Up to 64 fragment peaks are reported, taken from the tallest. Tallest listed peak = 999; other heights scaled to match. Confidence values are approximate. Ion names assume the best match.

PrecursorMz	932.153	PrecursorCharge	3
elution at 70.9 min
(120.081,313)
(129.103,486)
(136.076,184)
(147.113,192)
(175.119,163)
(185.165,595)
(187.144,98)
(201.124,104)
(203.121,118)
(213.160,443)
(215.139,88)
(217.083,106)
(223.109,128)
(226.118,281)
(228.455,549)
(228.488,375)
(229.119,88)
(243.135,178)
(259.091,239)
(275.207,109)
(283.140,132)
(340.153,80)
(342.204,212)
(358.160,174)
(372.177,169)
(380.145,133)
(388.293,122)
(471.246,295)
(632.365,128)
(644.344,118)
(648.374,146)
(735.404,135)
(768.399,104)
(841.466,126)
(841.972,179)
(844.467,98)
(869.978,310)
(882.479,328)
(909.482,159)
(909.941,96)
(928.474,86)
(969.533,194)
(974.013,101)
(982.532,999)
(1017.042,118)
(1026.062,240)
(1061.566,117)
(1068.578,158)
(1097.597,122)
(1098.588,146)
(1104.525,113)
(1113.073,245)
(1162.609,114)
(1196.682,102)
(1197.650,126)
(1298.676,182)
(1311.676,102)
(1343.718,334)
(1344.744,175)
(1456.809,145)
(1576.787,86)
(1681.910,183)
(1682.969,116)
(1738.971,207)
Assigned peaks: 147.113 y1 +K; 275.207 y2 +K; 388.293 y3 +L; 632.365 y5 +ED; 969.533 y8 +SHL; 1097.597 y9 +Q; 1196.682 y10 +V; 1343.718 y11 +F; 1456.809 y12 +L; 1681.910 y15 +PGA; 841.466 y15++; 1738.971 y16 +G; 869.978 y16++; 982.532 y18++ +PQ; 1026.062 y19++ +S; 1061.566 y20++ +A; 1113.073 y21++ +C; 1162.609 y22++ +V; 213.160 b2 +VL; 342.204 b3 +E; 471.246 b4 +E; 129.103 y1-H2O; 974.013 y18-NH3++; 1017.042 y19-H2O++; 185.165 a2; 201.124 internal EV-CO; 215.139 internal LE-CO; 226.118 internal PQ; 229.119 internal EV; 243.135 internal LE; 259.091 internal EE; 283.140 internal PQG; 340.153 internal EEV-H2O; 358.160 internal EEV; 372.177 internal LEE; 120.081 imm. F; 841.972 y15++ 13C
Rank 1: VLEEVCASPQGPGALFVQSHLEDLKK (99%)
Modifications: none
Formula: C124H200N32O39S
Theoretical neutral mass: 2793.4371 Da
Explained intensity: 66%
Cleavages seen: 18 of 25
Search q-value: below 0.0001
Protein: RRP12-like protein (RRP12, Q5JTH9)
Protein positions: 794-819
Protein's organism: Homo sapiens
Measured neutral mass: 2793.437 Da
Order not fixed by the main ion series: V1-L2, P9-Q10, P12-A14, S19-L21, E22-D23
Another precursor seems to contribute: SEDDSAKFDSNEEDSASVFSPSFGLK (3+, m/z 932.41): 217.083 b2; 648.374 y6; 735.404 y7; 882.479 y8; 1068.578 y10

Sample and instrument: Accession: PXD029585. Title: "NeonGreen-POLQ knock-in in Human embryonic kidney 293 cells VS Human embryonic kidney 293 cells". Sample origin: Homo sapiens. Sample conditions: strain: HEK-293T; material: nuclear extract; extract: mNeonGreen-Trap immunoprecipitation. Proteins were subjected to digestion with trypsin. The fragmentation method was HCD, and the measurements were made on Orbitrap Exploris 480.